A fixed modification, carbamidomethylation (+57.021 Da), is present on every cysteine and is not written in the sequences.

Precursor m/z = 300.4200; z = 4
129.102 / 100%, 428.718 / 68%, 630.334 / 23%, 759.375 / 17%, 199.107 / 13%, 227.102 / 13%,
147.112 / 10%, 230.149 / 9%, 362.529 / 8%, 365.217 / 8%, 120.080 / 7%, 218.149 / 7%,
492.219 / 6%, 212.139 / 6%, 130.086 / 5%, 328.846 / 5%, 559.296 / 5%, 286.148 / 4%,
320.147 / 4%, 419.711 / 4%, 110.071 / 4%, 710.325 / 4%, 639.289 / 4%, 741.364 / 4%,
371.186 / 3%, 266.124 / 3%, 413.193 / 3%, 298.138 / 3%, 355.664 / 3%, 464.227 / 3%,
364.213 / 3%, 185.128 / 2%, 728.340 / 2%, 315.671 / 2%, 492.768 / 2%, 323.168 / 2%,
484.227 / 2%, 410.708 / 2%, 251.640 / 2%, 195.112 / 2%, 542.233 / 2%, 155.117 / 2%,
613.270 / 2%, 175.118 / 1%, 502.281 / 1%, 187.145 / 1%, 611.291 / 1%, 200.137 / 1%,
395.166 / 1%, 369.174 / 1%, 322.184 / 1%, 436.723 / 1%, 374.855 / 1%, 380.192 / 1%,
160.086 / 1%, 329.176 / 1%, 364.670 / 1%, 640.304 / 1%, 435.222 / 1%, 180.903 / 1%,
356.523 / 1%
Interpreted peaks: y1 147.11 | y2 218.15 | y3 365.22 | y4 502.28 | y4 2+ 251.64 | y5 559.30 | y6 630.33 | y6 2+ 315.67 | y7 759.38 | y7 2+ 380.19 | y8 2+ 428.72 | y8 3+ 286.15 | y9 2+ 492.77 | y9 3+ 328.85 | y10 3+ 362.53 | y1-H2O 129.10 | y1-NH3 130.09 | y2-H2O 200.14 | y7-H2O 741.36 | y7-H2O 2+ 371.19 | y8-H2O 2+ 419.71 | a2 187.15 | PE-CO internal 199.11 | TK-H2O internal 212.14 | PE internal 227.10 | TK internal 230.15 | AGH internal 266.12 | PEA internal 298.14 | EAGH internal 395.17 | AGHF internal 413.19 | PEAGH internal 492.22 | PEAGHF internal 639.29 | imm. H 110.07 | imm. F 120.08
Call: ITKPEAGHFAK (near certain, 99%)
PTMs: none
Molecular formula: C55H87N15O15
Theoretical neutral mass: 1197.6506 Da
Precursor error: +0.2 ppm
Explained intensity: 88%
Neutral mass: 1197.651 Da
Residues the ladder does not order: none

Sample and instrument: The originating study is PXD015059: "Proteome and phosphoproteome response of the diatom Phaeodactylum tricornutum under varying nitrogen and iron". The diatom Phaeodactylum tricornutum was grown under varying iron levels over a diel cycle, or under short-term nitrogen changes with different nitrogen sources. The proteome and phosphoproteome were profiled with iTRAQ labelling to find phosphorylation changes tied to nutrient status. Conditions of this sample: organism: Phaeodactylum tricornutum; material: cells. Digest: trypsin. Spectrometer: LTQ Orbitrap Velos.